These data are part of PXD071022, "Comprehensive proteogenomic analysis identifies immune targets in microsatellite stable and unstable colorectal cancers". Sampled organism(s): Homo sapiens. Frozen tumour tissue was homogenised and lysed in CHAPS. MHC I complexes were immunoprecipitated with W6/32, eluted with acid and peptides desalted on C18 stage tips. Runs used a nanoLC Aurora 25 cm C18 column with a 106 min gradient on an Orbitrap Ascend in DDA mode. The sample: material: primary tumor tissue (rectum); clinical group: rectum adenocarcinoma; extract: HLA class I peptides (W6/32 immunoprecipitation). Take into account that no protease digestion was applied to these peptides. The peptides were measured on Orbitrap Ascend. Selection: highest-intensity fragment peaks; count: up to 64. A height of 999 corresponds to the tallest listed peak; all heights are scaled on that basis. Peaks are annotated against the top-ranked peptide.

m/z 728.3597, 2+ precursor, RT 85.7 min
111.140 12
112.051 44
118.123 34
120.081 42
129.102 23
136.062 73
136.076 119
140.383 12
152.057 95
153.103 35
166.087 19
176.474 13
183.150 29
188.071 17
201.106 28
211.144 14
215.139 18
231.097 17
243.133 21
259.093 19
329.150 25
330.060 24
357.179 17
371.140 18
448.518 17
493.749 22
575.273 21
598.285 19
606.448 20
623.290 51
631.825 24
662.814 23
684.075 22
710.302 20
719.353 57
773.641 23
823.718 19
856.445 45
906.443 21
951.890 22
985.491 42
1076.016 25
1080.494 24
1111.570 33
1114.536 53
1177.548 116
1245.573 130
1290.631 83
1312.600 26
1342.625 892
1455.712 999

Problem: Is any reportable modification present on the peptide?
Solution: No reportable modification.

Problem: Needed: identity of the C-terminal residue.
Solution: Phenylalanine [F].

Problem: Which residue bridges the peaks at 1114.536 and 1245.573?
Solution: Peak-to-peak difference 131.037; matches methionine (M), residue mass 131.040.

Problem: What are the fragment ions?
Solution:
166.087,y1
329.150,y2
856.445,y6
985.491,y7
1114.536,y8
1245.573,y9
623.290,y9(2+)
1342.625,y10
211.144,b2
1290.631,b10
662.814,y10-H2O(2+)
183.150,a2
719.353,precursor-H2O(2+)
1455.712,precursor
231.097,int. EE-CO
259.093,int. EE
120.081,F immonium
136.076,Y immonium

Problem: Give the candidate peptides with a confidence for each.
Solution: IPMEEKRGWYF
P(correct): 0.99

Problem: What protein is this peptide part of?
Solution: Tetratricopeptide repeat protein 22 (TTC22, Q5TAA0), residues 190 to 200.

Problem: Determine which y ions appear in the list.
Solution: y1, y2, y6, y7, y8, y9 and y10.